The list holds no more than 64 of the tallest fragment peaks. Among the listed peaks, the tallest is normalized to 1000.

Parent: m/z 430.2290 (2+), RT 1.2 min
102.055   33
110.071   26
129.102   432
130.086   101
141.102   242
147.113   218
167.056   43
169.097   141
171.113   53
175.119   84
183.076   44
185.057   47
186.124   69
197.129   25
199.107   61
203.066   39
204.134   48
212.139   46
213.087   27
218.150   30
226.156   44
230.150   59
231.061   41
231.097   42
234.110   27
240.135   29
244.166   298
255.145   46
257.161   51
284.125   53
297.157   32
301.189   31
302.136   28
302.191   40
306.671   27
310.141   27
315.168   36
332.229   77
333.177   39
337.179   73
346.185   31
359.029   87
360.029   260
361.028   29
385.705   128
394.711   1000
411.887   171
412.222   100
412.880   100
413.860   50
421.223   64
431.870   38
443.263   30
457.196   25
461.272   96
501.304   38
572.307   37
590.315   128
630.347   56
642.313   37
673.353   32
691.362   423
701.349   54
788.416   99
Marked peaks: 102.055: immonium E | 129.102: y_1-H2O | 130.086: y_1-NH3 | 141.102: a_2 | 147.113: y_1 | 169.097: b_2 | 171.113: int(PT-CO) | 186.124: int(GK) | 199.107: int(PT) | 213.087: int(TE-H2O) | 231.097: int(TE) | 297.157: int(EGK-H2O) | 315.168: int(EGK) | 332.229: y_3 | 337.179: y_6-H2O++ | 346.185: y_6++ | 385.705: y_7-H2O++ | 394.711: y_7++ | 421.223: precursor-H2O++ | 443.263: y_4-H2O | 457.196: int(PTEE) | 461.272: y_4 | 572.307: y_5-H2O | 590.315: y_5 | 642.313: int(PTEEGK) | 673.353: y_6-H2O | 691.362: y_6 | 788.416: y_7
Shortlist:
#1 APTEEGKK (very strong)
Mods: none
Chemical formula: C36H62N10O14
Precursor mass error: -1.5 ppm
Share of listed intensity explained: 63%
Protein match: Small ribosomal subunit protein mS29 (DAP3, P51398)
Location: 371-378
Species: Homo sapiens
Observed mass: 858.443 Da

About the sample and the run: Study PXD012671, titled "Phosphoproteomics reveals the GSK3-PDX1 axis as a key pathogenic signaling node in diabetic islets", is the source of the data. Species in the dataset: Homo sapiens and Mus musculus. Recorded for this sample: material: pancreatic islets. The digesting enzyme was trypsin. Fragment spectra were generated by HCD and measured on Q Exactive.